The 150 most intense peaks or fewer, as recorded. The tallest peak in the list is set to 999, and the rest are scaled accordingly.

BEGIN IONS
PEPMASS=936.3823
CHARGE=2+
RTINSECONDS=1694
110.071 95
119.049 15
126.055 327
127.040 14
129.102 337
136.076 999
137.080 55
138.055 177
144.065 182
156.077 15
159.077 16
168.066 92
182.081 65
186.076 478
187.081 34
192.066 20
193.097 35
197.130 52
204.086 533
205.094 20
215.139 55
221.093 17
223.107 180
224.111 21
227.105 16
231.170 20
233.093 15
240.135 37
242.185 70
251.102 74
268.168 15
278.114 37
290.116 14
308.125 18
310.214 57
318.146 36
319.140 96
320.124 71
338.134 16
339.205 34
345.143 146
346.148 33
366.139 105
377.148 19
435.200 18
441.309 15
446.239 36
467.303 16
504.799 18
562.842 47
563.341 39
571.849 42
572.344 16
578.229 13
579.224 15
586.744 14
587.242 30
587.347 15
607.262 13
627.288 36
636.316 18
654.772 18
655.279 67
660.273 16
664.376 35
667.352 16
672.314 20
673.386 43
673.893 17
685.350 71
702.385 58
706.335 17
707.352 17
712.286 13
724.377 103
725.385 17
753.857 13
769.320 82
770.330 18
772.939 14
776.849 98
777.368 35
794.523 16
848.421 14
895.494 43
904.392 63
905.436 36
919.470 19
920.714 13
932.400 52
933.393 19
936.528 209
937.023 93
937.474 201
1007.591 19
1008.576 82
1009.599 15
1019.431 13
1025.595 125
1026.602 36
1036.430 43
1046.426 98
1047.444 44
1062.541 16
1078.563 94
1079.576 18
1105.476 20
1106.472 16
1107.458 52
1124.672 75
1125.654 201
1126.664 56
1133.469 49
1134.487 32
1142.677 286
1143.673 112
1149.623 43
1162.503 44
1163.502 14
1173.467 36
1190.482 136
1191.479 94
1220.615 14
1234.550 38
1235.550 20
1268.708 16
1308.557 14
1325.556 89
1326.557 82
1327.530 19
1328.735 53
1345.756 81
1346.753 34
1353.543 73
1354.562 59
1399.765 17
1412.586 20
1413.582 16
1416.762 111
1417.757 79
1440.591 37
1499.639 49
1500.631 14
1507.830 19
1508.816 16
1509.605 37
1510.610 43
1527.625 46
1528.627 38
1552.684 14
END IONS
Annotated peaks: 182.081 = y1, 345.143 = y2, 435.200 = b3, 655.279 = b5, 769.320 = b6, 932.400 = b7, 1046.426 = b8, 1133.469 = b9, 1190.482 = b10, 1353.543 = b11, 1440.591 = b12, 1527.625 = b13, 1173.467 = b10-NH3, 586.744 = b10-H2O++, 587.242 = b10-NH3++, 712.286 = b12-NH3++, 1509.605 = b13-H2O, 1510.610 = b13-NH3, 251.102 = a2, 627.288 = a5, 904.392 = a7, 1325.556 = a11, 1412.586 = a12, 308.125 = int. SGY, 320.124 = int. YSS-H2O, 338.134 = int. YSS, 136.076 = imm. Y, 137.080 = imm. Y M+1, 346.148 = y2 M+1, 770.330 = b6 M+1, 1191.479 = b10 M+1, 1326.557 = a11 M+1, 1413.582 = a12 M+1, 1528.627 = b13 M+1
Shortlist:
* YDRGYNYNSGYSSYY: 0.99
Modified residues: none
Theoretical neutral mass: 1870.7435 Da
Precursor mass error: +3.5 ppm
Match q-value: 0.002
From protein: Keratin-associated protein 19-2-like isoform X1 (LOC103514844, A0A1S4EIP7)
Location: 222-236
Precursor neutral mass: 1870.750 Da

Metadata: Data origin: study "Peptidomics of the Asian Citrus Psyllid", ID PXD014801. The origin of the sample is Diaphorina citri. Enzyme: none (no digestion step). MS instrument: Orbitrap Fusion Lumos.